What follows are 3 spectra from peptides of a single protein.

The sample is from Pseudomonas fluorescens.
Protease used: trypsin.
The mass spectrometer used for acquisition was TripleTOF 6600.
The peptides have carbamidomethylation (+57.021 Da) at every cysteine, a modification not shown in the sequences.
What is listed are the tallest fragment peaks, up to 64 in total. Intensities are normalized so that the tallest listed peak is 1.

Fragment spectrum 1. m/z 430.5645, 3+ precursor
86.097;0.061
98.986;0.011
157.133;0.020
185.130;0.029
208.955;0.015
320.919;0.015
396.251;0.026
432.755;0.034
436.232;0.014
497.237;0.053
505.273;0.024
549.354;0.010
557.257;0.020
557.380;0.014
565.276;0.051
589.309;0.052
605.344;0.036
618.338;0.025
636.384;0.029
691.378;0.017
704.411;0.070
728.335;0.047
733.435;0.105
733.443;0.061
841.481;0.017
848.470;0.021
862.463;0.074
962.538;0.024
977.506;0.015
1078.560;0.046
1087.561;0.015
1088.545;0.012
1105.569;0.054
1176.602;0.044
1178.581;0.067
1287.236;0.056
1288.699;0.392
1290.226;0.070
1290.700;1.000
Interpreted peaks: 549.354 y(4); 636.384 y(5) +S; 733.435 y(6) +P; 848.470 y(7) +D; 977.506 y(8) +E; 1105.569 y(9) +Q; 1176.602 y(10) +A; 185.130 b(2) +LA; 557.257 b(5) +QED; 1087.561 y(9)-18; 1088.545 y(9)-17; 157.133 a(2); 86.097 Imm-L/I
Matches: {"LAQEDPSFRVK": "99%"}

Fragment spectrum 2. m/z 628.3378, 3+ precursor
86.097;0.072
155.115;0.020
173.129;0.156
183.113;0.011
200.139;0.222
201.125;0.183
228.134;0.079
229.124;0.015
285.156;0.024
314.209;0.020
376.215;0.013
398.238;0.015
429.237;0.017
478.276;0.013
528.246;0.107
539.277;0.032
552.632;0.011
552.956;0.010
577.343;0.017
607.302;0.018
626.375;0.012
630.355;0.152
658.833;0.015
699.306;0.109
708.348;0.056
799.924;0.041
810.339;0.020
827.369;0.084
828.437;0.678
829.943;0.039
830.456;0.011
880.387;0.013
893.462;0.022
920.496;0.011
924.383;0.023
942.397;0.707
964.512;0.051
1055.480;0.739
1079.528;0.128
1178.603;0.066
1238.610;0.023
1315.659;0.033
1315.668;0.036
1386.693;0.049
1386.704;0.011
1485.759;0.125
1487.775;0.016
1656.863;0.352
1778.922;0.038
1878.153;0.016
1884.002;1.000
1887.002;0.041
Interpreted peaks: 607.302 y(5); 708.348 y(6) +T; 893.462 y(8) +GK; 964.512 y(9) +A; 1079.528 y(10) +D; 1178.603 y(11) +V; 1315.659 y(12) +H; 1386.693 y(13) +A; 1485.759 y(14) +V; 799.924 y(15)^2 +I; 828.437 y(16)^2 +G; 228.134 b(2) +NI; 285.156 b(3) +G; 398.238 b(4) +I; 200.139 a(2); 86.097 Imm-L/I
Matches: {"NIGIVAHVDAGKTTTTER": "99%"}
Probable second peptide in the scan: SIIDQCYGTAK, charge 2, m/z 628.30; its peaks: 314.209 b(3); 376.215 y(4); 539.277 y(5); 699.306 y(6); 827.369 y(7); 880.387 b(7); 942.397 y(8); 1055.480 y(9)

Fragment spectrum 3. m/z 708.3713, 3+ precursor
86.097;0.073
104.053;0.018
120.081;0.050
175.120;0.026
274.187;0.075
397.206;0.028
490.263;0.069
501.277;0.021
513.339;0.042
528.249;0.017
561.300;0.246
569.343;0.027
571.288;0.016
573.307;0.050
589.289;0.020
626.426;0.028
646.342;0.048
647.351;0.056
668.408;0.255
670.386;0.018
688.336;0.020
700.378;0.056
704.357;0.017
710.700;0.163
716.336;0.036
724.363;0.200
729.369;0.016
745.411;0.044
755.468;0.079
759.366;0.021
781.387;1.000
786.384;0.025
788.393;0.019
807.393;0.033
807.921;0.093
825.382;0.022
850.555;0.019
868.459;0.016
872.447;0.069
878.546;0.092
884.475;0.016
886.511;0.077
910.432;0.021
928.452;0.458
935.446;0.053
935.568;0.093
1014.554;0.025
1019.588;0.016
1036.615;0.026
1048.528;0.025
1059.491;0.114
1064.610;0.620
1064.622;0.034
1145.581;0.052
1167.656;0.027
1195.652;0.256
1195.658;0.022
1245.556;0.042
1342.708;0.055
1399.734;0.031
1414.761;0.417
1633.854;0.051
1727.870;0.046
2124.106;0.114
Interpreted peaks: 175.120 y(1) +R; 274.187 y(2) +V; 490.263 y(4) +TD; 561.300 y(5) +A; 724.363 y(6) +Y; 781.387 y(7) +G; 928.452 y(8) +F; 1059.491 y(9) +M; 1245.556 y(11) +GE; 569.343 b(5); 668.408 b(6) +V; 878.546 b(8) +PL; 935.568 b(9) +G; 1064.610 b(10) +E; 1195.652 b(11) +M; 1342.708 b(12) +F; 1399.734 b(13) +G; 700.378 b(13)^2; 1633.854 b(15) +YA; 910.432 y(8)-18; 850.555 a(8); 1036.615 a(10); 1167.656 a(11); 397.206 int(AEVP); 528.249 int(PLGEM); 86.097 Imm-L/I; 104.053 Imm-M; 120.081 Imm-F
Matches: {"VIRAEVPLGEMFGYATDVR": "99%"}

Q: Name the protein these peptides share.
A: Elongation factor G (fusA, Q3K5Y5).

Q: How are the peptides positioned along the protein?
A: NIGIVAHVDAGKTTTTER (12-29), LAQEDPSFRVK (439-449), VIRAEVPLGEMFGYATDVR (651-669).

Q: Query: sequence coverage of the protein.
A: 7% of the sequence (48 out of 701 residues).